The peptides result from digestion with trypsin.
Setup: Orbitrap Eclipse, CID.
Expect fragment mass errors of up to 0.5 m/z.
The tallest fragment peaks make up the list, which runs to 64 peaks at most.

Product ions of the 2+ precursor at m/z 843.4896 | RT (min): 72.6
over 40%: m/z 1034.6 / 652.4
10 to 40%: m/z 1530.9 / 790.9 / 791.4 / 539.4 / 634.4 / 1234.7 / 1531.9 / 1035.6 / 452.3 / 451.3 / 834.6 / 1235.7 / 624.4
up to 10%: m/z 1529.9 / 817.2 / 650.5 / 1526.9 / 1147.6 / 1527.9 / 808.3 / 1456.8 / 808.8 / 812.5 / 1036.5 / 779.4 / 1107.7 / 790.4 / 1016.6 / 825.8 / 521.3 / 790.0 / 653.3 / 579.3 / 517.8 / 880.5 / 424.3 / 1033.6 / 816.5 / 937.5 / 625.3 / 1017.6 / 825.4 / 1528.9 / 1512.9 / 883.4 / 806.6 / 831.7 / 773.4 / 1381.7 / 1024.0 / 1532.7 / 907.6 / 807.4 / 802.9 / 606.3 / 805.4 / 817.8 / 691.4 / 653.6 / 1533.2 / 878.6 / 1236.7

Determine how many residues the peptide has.
The peptide has 10 residues.

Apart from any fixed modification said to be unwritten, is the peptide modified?
Yes, this peptide has a TMTpro tag on the N-terminus and a TMTpro tag on K10.

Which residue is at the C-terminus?
K, lysine.

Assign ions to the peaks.
451.3 y(1) +K[TMTpro]
579.3 y(2) +Q
650.5 y(3) +A
779.4 y(4) +E
880.5 y(5) +T
937.5 y(6) +G
1034.6 y(7) +P
517.8 y(7)++
1147.6 y(8) +I
1234.7 y(9) +S
452.3 b(1) +[TMTpro]-F
539.4 b(2) +S
652.4 b(3) +I
806.6 b(5) +PG
907.6 b(6) +T
1107.7 b(8) +EA
1016.6 y(7)-H2O
521.3 b(2)-H2O
634.4 b(3)-H2O
424.3 a(1)
624.4 a(3)
834.6 parent-H2O++
653.3 b(3) isotope
1035.6 y(7) isotope

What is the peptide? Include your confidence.
[TMTpro]-FSIPGTEAQK[TMTpro]
Confidence in the match: 99%

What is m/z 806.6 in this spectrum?
m/z 806.6 = b(5); the first 5 residues (FSIPG), charge 1+.

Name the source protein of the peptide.
Putative drug exporters of the RND superfamily (KY5_3366c, A0A291QAA9), residues 45 to 54.

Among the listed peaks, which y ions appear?
y1, y2, y3, y4, y5, y6, y7, y8 and y9.

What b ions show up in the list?
b1, b2, b3, b5, b6 and b8.